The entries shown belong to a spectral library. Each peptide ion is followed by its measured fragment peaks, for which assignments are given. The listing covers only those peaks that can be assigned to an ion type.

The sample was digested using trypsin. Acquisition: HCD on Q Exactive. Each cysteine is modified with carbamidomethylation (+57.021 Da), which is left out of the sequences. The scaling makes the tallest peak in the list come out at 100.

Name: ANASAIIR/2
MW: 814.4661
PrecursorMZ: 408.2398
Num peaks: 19
86.10 22 immonium L/I
87.06 3 immonium N
141.07 32 int(AS-H2O)
158.09 23 a2
159.08 3 int(AS)
169.06 33 b2-NH3
175.12 25 y1
186.09 100 b2
240.10 10 b3-NH3
257.12 16 b3
271.18 7 y2-NH3
288.20 16 y2
327.13 9 b4-NH3
363.71 2 y7-H2O++
401.29 28 y3
472.32 69 y4
559.36 70 y5
630.39 66 y6
744.43 2 y7
P(correct): 99%

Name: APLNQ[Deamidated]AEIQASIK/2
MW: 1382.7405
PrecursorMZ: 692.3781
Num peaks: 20
101.07 31 immonium Q
102.06 41 immonium E
129.10 64 y1-H2O
141.10 67 a2
147.11 40 y1
169.10 100 b2
282.18 22 b3
325.19 23 int(PLN)
396.23 23 b4
525.27 21 b5
542.79 58 y10-H2O++
656.86 74 y12++
659.41 21 y6
788.45 32 y7
859.49 48 y8
988.53 28 y9
1084.56 42 y10-H2O
1085.54 27 y10-NH3
1102.58 66 y10
1215.66 33 y11
P(correct): 98%

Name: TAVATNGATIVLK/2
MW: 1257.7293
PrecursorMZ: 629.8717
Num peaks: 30
129.10 27 y1-H2O
130.09 6 y1-NH3
143.12 16 int(AV-CO)
145.10 35 a2
147.11 16 y1
171.11 23 int(AV)
173.09 100 b2
215.14 4 int(TI)
216.10 5 int(TN)
242.15 5 int(AVA)
254.15 4 b3-H2O
260.20 11 y2
272.16 42 b3
325.19 4 b4-H2O
343.20 9 b4
359.27 9 y3
449.77 4 y9-H2O++
472.35 5 y4
485.29 7 y10-H2O++
534.82 10 y11-H2O++
573.39 7 y5
620.86 5 precursor-H2O++
621.36 4 precursor-NH3++
644.43 4 y6
701.46 17 y7
815.50 23 y8
916.55 37 y9
969.56 5 y10-H2O
987.58 50 y10
1086.65 13 y11
P(correct): 99%

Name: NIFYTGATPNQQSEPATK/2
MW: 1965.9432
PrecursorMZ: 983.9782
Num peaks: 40
136.08 6 immonium Y
147.11 4 y1
200.14 37 a2
228.13 43 b2
248.16 6 y2
283.14 8 int(FY-CO)
311.14 7 int(FY)
375.20 51 b3
394.17 4 int(FYT-H2O)
412.18 6 int(FYT)
416.25 50 y4
468.22 5 int(PNQQ)
538.27 8 b4
545.30 5 y5
632.32 10 y6
639.32 7 b5
684.29 7 int(PNQQSE)
696.33 4 b6
715.35 6 y14++
749.36 4 b7-H2O
750.34 5 b7-NH3
760.39 6 y7
767.36 6 b7
850.41 7 b8-H2O
851.40 8 b8-NH3
861.42 7 y16-H2O++
861.90 5 y16-NH3++
868.42 9 b8
974.97 6 precursor-H2O++
1002.48 4 y9
1082.51 5 y10-NH3
1099.54 100 y10
1200.59 37 y11
1271.62 15 y12
1310.62 4 y13-H2O
1328.64 46 y13
1411.68 4 y14-H2O
1429.69 46 y14
1592.75 23 y15
1739.82 10 y16
P(correct): 99%

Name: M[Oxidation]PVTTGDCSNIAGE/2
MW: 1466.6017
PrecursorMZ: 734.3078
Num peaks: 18
102.06 10 immonium E
130.05 12 y1-H2O
133.04 10 immonium C(cam)
148.06 60 y1
187.07 14 y2-H2O
205.08 64 y2
245.09 10 b2
276.12 43 y3
344.16 19 b3
445.21 14 b4
718.31 25 b7
878.33 23 b8
947.35 12 b9-H2O
1015.41 10 b10-CH4SO
1061.40 23 b10-H2O
1079.41 100 b10
1128.50 13 b11-CH4SO
1192.49 18 b11
P(correct): 95%